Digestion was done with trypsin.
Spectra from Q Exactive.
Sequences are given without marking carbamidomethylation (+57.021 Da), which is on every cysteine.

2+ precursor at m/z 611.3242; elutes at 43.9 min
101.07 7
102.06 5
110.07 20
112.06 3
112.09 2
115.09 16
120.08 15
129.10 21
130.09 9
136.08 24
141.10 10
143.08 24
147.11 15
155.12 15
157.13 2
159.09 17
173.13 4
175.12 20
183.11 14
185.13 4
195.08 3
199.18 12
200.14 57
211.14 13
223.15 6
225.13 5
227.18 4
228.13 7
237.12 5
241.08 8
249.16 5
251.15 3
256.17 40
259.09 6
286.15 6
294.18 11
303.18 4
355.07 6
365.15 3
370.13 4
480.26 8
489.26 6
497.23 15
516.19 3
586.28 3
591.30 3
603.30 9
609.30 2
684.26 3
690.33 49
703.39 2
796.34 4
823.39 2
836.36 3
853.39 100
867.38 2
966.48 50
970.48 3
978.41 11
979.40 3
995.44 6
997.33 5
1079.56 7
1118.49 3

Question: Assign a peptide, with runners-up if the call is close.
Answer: AALLYSNWQR
P(correct): 0.99
Alternatives: none close

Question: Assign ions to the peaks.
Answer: 175.12 -> y1+ | 303.18 -> y2+ | 489.26 -> y3+ | 603.30 -> y4+ | 690.33 -> y5+ | 853.39 -> y6+ | 966.48 -> y7+ | 1079.56 -> y8+ | 143.08 -> b2+ | 256.17 -> b3+ | 286.15 -> y2-NH3+ | 586.28 -> y4-NH3+ | 836.36 -> y6-NH3+ | 115.09 -> a2+ | 157.13 -> internal-AL-CO | 185.13 -> internal-AL | 199.18 -> internal-LL-CO | 227.18 -> internal-LL | 365.15 -> internal-YSN | 101.07 -> imm. Q | 112.09 -> imm. R-NH3 | 136.08 -> imm. Y | 159.09 -> imm. W